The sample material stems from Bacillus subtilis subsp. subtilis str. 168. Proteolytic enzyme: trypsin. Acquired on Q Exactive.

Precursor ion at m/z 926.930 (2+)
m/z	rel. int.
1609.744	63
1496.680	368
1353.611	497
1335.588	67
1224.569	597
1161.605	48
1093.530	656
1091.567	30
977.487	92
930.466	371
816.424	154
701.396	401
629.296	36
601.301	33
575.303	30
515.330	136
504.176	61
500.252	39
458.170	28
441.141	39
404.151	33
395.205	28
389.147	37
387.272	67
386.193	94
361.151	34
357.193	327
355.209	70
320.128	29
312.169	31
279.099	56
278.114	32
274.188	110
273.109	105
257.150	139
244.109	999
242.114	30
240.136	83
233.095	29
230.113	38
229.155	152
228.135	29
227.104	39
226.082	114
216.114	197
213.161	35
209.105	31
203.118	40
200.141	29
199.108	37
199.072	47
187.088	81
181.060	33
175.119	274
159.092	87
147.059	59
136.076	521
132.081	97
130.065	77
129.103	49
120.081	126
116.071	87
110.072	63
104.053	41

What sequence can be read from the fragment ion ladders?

Precursor (2+) at m/z 926.930: neutral mass 1851.845 Da.

y ladder, read from the C-terminal end, beginning with water plus a proton (19.018):
y1 175.119: +156.101 = R
y2 274.188: +99.069 = V
y3 387.272: +113.084 = L/I
y4 515.330: +128.058 = Q
y? 701.396: +186.066 = a gap that fits W, or A + D, or E + G (order open)
y? 816.424: +115.028 = D
y? 930.466: +114.042 = N
y? 1093.530: +163.064 = Y
y? 1224.569: +131.039 = M
y? 1353.611: +129.042 = E
y? 1496.680: +143.069 = E(+14.02)
y? 1609.744: +113.064 = L/I
MH+ minus the last y ion: 243.11 = a gap that fits D + K, or G + W (order open)

b series (read from the N-terminus; start 1.007, a proton):
b2 244.109: +243.102 = a gap that fits D + Q, or E + N, or G + W (order open)
b3 357.193: +113.084 = L/I
b4 500.252: +143.059 = E(+14.02)
b5 629.296: +129.044 = E

Sequence with mass gaps: [gap 243.102]LE[+14.0157]EMYND[gap 186.066]QLVR. Leu and Ile weigh the same, so both are written L.

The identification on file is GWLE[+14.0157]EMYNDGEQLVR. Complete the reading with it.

GW weighs 243.101, for the gap of 243.102.
GE weighs 186.064, for the gap of 186.066.
The peptide's calculated mass is 1851.846 Da.

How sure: 90%
Peaks accounted for: {"175.119": "y1", "274.188": "y2", "387.272": "y3", "515.330": "y4", "701.396": "y6", "816.424": "y7", "930.466": "y8", "1093.530": "y9", "1224.569": "y10", "1353.611": "y11", "1496.680": "y12", "1609.744": "y13", "244.109": "b2", "357.193": "b3", "500.252": "b4", "629.296": "b5", "216.114": "a2", "601.301": "a5", "213.161": "int. LV", "229.155": "int. LE[+14.0157]-28", "257.150": "int. LE[+14.0157]", "273.109": "int. E[+14.0157]E", "278.114": "int. YN", "386.193": "int. LE[+14.0157]E", "404.151": "int. E[+14.0157]EM", "104.053": "imm. M", "136.076": "imm. Y", "159.092": "imm. W"}